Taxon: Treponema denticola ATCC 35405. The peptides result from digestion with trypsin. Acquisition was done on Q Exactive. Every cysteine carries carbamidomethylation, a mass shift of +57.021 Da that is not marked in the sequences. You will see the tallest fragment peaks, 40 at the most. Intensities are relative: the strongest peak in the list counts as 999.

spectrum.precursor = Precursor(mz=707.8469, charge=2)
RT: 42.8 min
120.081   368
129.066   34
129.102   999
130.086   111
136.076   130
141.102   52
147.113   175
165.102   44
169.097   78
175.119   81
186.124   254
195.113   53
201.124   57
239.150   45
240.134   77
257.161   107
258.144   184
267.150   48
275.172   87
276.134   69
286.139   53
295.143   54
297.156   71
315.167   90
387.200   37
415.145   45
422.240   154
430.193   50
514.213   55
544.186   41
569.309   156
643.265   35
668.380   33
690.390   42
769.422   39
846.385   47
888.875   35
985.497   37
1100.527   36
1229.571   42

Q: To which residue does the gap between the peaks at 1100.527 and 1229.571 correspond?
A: The spacing comes out at 129.044. That corresponds to glutamate (E), residue mass 129.043.

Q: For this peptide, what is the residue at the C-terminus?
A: It is lysine (K).

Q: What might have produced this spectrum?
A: GKEDSETVFFQK
Reliability: 99%

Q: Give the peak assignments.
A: 120.081 Imm-F | 129.102 y1-18 | 130.086 y1-17 | 147.113 y1 | 169.097 b2-17 | 186.124 b2 | 201.124 int(TV) | 257.161 y2-18 | 258.144 y2-17 | 267.150 int(FF-28) | 275.172 y2 | 276.134 int(FQ) | 295.143 int(FF) | 297.156 b3-18 | 315.167 b3 | 422.240 y3 | 430.193 b4 | 569.309 y4 | 668.380 y5 | 769.422 y6 | 846.385 b8 | 985.497 y8 | 1100.527 y9 | 1229.571 y10